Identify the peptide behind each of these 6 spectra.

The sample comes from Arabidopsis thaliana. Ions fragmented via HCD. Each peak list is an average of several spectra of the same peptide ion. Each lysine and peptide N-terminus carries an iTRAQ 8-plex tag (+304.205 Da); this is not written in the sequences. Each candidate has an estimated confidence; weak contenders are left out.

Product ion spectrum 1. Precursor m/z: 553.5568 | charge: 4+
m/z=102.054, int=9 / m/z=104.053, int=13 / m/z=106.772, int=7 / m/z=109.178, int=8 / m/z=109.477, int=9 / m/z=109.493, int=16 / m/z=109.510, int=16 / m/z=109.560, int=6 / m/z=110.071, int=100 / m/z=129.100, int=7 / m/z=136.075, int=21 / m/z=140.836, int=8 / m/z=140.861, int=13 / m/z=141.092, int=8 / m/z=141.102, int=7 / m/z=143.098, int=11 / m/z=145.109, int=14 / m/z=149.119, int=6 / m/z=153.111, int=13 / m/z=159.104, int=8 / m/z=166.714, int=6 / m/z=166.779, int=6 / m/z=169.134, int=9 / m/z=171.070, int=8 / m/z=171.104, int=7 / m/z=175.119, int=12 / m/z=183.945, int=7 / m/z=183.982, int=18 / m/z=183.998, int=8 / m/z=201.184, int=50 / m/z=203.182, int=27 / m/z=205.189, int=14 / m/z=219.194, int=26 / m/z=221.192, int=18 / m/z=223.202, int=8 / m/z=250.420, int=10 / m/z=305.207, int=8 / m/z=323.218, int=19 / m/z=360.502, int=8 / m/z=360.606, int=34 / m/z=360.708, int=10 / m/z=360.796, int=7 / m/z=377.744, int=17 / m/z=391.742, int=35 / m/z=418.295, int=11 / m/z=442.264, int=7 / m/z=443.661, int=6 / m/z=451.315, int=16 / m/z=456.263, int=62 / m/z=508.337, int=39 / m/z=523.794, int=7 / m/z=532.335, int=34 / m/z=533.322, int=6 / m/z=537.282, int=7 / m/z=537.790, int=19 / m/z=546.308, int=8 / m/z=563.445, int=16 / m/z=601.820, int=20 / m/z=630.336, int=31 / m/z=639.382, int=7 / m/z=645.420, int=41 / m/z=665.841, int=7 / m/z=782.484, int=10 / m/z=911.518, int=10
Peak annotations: {"451.315": "y1+", "508.337": "y2+", "639.382": "y3+", "418.295": "b1+", "532.335": "b2+", "645.420": "b3+", "782.484": "b4+", "391.742": "b4++", "911.518": "b5+", "456.263": "b5++", "537.790": "b6++", "601.820": "b7++", "630.336": "b8++", "665.841": "b9++", "102.054": "immonium E", "104.053": "immonium M", "110.071": "immonium H", "136.075": "immonium Y", "305.207": "intact tag"}
Putative IDs:
- LNIHEYQGAELMGK [99%]

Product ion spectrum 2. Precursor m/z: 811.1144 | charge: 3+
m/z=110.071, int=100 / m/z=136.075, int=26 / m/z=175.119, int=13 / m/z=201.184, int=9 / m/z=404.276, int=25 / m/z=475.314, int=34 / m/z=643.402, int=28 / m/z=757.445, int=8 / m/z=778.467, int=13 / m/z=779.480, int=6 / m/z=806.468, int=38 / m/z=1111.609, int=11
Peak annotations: {"175.119": "y1+", "757.445": "y7+", "1111.609": "y10+", "404.276": "b1+", "475.314": "b2+", "643.402": "b4+", "806.468": "b5+", "778.467": "a5+", "110.071": "immonium H", "136.075": "immonium Y", "779.480": "a5+ iso1"}
Putative IDs:
- VAPAYHLYTPQEVEAVIAR [90%]

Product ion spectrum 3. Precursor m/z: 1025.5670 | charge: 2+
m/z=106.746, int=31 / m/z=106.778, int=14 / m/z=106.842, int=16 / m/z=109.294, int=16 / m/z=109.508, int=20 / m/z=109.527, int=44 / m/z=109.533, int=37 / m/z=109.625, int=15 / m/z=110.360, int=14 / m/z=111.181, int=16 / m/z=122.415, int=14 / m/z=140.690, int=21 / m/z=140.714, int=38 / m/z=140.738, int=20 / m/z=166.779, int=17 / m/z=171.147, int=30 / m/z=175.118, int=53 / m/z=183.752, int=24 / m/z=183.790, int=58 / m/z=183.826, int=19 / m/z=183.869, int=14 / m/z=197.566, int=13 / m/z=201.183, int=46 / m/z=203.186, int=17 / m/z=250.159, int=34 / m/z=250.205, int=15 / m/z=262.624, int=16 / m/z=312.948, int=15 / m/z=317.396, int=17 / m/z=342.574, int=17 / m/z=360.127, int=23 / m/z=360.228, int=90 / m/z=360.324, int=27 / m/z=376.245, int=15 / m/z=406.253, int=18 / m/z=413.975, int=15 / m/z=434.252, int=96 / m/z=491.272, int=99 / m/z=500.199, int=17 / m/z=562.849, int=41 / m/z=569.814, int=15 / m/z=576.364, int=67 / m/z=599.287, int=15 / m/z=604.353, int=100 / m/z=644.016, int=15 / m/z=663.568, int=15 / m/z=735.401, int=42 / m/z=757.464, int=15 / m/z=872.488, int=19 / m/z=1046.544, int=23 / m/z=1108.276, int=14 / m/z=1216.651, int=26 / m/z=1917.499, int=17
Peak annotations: {"175.118": "y1+", "872.488": "y9+", "1046.544": "y11+", "1216.651": "y13+", "434.252": "b1+", "491.272": "b2+", "604.353": "b3+", "735.401": "b4+", "406.253": "a1+", "576.364": "a3+"}
Putative IDs:
- EGLMVGISSGANTVAAIR [90%]

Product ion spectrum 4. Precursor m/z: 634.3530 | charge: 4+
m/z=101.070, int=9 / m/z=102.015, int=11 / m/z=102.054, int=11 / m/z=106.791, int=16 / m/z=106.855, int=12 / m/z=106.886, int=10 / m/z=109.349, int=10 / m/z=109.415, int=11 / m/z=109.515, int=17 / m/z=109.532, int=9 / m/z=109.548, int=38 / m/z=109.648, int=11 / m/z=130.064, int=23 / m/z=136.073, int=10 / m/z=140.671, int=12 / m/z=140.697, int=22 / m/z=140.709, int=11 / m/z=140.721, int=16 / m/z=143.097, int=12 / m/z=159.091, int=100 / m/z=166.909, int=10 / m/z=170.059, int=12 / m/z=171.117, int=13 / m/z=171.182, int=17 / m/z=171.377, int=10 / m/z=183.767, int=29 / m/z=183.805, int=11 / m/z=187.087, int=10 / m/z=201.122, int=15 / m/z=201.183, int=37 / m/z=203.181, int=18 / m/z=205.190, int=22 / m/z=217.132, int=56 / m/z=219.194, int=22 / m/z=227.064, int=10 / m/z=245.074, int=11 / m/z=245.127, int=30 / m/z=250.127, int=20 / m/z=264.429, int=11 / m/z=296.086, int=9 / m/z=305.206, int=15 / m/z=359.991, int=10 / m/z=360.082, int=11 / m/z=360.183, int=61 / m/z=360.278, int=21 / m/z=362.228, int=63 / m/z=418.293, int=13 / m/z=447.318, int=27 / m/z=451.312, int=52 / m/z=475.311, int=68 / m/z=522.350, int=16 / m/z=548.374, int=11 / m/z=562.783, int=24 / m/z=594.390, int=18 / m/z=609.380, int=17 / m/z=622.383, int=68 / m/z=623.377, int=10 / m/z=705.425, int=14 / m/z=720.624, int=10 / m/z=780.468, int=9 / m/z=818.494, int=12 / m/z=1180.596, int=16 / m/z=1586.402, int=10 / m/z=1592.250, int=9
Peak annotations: {"451.312": "y1+", "522.350": "y2+", "609.380": "y3+", "362.228": "b1+", "475.311": "b2+", "622.383": "b3+", "1180.596": "b7+", "447.318": "a2+", "594.390": "a3+", "101.070": "immonium Q", "102.054": "immonium E", "159.091": "immonium W", "305.206": "intact tag", "623.377": "b3+ iso1"}
Putative IDs:
- GIFWQEDIIPFFQSAK [90%]

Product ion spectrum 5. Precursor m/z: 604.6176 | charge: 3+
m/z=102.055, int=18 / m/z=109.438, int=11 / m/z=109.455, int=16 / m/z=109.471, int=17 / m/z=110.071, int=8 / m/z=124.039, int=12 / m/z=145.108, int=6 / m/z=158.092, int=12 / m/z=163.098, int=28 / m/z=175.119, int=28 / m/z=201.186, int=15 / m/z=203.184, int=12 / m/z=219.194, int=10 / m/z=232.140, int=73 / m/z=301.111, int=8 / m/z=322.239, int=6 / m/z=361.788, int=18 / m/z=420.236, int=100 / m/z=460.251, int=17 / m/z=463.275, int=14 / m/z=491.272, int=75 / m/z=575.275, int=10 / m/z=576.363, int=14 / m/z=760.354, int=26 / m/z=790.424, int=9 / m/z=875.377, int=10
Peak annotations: {"175.119": "y1+", "232.140": "y2+", "460.251": "y4+", "575.275": "y5+", "760.354": "y7+", "875.377": "y8+", "420.236": "b1+", "491.272": "b2+", "790.424": "b5+", "158.092": "y1-NH3+", "463.275": "a2+", "576.363": "a3+", "301.111": "int. N(deam)GQ", "102.055": "immonium E"}
Putative IDs:
- DAIEGM(ox)N(deam)GQDLDGR [98%]

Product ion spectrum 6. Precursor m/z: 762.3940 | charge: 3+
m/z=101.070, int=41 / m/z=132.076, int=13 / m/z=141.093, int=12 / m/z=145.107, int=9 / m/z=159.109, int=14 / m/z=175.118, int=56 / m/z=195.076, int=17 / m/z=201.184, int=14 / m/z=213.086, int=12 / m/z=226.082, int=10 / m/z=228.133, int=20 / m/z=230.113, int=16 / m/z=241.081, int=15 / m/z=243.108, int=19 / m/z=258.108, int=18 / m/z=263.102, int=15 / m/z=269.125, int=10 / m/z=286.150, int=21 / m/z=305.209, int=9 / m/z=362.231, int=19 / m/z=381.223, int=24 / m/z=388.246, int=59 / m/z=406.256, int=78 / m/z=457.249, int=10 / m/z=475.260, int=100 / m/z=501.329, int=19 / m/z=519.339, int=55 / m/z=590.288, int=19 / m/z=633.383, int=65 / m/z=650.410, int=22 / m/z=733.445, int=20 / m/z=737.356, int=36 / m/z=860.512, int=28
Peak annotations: {"175.118": "y1+", "475.260": "y4+", "590.288": "y5+", "737.356": "y6+", "406.256": "b1+", "519.339": "b2+", "633.383": "b3+", "860.512": "b5+", "286.150": "y2-NH3+", "457.249": "y4-H2O+", "501.329": "b2-H2O+", "228.133": "int. IN", "230.113": "int. TQ", "243.108": "int. NQ", "258.108": "int. QE", "263.102": "int. FD", "101.070": "immonium Q", "305.209": "intact tag"}
Putative IDs:
- TINQVQETGSSVFDATQR [90%]